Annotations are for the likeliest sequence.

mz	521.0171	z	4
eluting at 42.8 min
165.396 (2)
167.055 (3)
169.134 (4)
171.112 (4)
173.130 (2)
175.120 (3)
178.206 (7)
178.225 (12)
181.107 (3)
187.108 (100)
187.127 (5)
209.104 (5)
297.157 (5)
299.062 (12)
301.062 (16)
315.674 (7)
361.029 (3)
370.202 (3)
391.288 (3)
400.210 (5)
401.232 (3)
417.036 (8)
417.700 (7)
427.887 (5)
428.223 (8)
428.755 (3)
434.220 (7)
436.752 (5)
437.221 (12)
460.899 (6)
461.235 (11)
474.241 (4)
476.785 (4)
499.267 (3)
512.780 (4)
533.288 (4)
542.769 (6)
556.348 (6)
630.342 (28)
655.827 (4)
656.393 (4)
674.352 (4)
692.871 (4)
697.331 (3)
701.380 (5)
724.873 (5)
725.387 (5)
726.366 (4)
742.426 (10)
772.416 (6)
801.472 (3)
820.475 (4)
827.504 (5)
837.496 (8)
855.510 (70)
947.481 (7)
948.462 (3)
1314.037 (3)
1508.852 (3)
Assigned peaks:
- y(1), 175.12
- y(3), 434.22
- y(4), 533.29
- y(5), 630.34
- y(5)^2+, 315.67
- y(6), 701.38
- y(7), 772.42
- y(9)^2+, 499.27
- y(12)^2+, 692.87
- b(2), 209.10
- b(8), 697.33
- b(9)^2+, 417.70
- b(10), 947.48
- b(10)^2+, 474.24
- b(11)^2+, 542.77
- b(13)^3+, 437.22
- b(14)^3+, 460.90
- b(15)^2+, 726.37
- a(2), 181.11
- int PQA, 297.16
Peptide call: HASGGSTVHIHPQAAPVVC[Carbamidomethyl]R [99%]
Protein: E3 ubiquitin-protein ligase HUWE1 (HUWE1, Q7Z6Z7); Residues: 3315-3334; Residues whose order the peaks leave open: H1-A2, S3-V8, P12-Q13, V18-C19

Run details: Taxonomy: Homo sapiens. Experimental condition: strain: HEK293T; material: cells; genotype: mysterin RING finger mutant (H4014N) overexpression; extract: K-ε-GG ubiquitin remnant peptide enrichment. Cleaved with trypsin. Mass spectrometer: Orbitrap Fusion Lumos. Fragmentation method: HCD.